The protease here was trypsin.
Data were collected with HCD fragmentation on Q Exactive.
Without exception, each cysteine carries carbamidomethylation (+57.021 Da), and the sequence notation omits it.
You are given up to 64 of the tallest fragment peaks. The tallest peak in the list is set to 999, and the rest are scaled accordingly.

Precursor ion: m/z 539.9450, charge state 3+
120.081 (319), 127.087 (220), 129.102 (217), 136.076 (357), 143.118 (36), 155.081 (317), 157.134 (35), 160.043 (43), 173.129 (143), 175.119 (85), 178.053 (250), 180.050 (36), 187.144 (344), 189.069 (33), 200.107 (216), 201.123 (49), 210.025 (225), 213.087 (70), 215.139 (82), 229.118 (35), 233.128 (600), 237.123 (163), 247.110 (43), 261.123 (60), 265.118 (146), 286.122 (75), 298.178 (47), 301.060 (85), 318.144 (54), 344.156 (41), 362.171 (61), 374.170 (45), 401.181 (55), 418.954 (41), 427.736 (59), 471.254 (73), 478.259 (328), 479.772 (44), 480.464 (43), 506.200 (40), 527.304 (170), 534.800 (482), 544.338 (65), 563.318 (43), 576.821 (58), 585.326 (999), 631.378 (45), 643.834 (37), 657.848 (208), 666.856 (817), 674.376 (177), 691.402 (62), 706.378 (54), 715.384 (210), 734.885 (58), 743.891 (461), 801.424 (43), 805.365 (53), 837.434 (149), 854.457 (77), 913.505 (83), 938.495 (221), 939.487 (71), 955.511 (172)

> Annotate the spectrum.
175.12: y1, 691.40: y6, 854.46: y7, 427.74: y7²⁺, 955.51: y8, 478.26: y8²⁺, 534.80: y9²⁺, 585.33: y10²⁺, 666.86: y11²⁺, 715.38: y12²⁺, 743.89: y13²⁺, 189.07: b2, 286.12: b3, 527.30: y5-NH3, 674.38: y6-NH3, 837.43: y7-NH3, 657.85: y11-H2O²⁺, 706.38: y12-H2O²⁺, 734.89: y13-H2O²⁺, 127.09: int(GP-CO), 155.08: int(GP), 187.14: int(TI-CO), 215.14: int(TI), 233.13: int(PY-CO), 237.12: int(YT-CO), 247.11: int(YT-H2O), 261.12: int(PY), 265.12: int(YT), 318.14: int(GPY), 362.17: int(PYT), 120.08: imm. F, 136.08: imm. Y

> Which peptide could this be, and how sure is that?
MGPYTITYFGVRGR
Probability: 0.99